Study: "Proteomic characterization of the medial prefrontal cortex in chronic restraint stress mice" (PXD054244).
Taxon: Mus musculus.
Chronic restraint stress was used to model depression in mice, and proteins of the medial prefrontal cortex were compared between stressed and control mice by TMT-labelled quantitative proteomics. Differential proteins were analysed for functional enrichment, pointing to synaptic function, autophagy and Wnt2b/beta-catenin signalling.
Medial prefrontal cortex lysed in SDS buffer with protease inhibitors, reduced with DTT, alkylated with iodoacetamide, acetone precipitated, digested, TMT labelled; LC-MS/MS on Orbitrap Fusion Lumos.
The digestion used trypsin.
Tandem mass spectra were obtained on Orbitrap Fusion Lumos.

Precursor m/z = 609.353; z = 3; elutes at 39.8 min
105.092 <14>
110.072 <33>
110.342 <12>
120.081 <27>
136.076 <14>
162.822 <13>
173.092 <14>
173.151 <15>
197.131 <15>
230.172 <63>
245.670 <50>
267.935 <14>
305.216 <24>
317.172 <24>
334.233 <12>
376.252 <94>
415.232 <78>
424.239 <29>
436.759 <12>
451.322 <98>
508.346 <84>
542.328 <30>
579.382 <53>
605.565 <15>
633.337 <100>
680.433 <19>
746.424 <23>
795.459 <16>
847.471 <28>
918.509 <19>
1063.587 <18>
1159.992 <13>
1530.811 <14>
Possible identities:
* [TMTpro]-APC[Carbamidomethyl]LTALDTAGK[TMTpro]	confident
Theoretical neutral mass: 1825.0265 Da
Explained intensity: 53%
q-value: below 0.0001
Protein: Disco-interacting protein 2 homolog A (Dip2a, Q8BWT5)
Residues: 301-312
Protein's organism: Mus musculus
Assignments: 451.32 y1+, 508.35 y2+, 579.38 y3+, 680.43 y4+, 795.46 y5+, 376.25 b1+, 633.34 b3+, 746.42 b4+, 847.47 b5+, 918.51 b6+, 173.09 TA internal, 305.22 cleaved tag